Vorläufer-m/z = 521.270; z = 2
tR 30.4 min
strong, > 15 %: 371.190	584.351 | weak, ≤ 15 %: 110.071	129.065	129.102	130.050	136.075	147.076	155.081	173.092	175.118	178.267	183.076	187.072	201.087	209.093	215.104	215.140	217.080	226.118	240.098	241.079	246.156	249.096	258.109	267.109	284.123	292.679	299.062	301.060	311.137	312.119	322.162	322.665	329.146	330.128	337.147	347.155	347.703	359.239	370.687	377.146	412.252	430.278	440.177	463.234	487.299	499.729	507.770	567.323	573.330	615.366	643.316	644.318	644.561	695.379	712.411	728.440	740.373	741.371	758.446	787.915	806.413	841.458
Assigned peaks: internal GA at 129.07; internal PG at 155.08; a2 at 173.09; y1 at 175.12; b2-H2O at 183.08; b2 at 201.09; internal QP at 226.12; internal EQ-H2O at 240.10; y2 at 246.16; internal EQ at 258.11; y6²⁺ at 292.68; internal AEQ-H2O at 311.14; b3-H2O at 312.12; internal AEQ at 329.15; b3 at 330.13; y3 at 359.24; y4 at 430.28; b4-H2O at 440.18; y5 at 487.30; y6-NH3 at 567.32; y6 at 584.35; y7-NH3 at 695.38; y7 at 712.41; y8 at 841.46
Match: EAEQPGALAR
Estimated confidence: 0.99
Molecular formula: C43H72N14O16 | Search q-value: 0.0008 | Source protein: Peptidyl-prolyl cis-trans isomerase FKBP8 (FKBP8, Q14318) | Position in protein: 65-74 | Measured neutral mass: 1040.525 Da | Order taken from the database: E1-A2

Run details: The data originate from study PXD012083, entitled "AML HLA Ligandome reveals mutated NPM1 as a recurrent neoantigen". Sample: Homo sapiens. Recorded for this sample: clinical group: acute myeloid leukemia; extract: HLA-bound peptides (immunoprecipitation). These peptides were analyzed without prior protease digestion. Peptide fragmentation: HCD.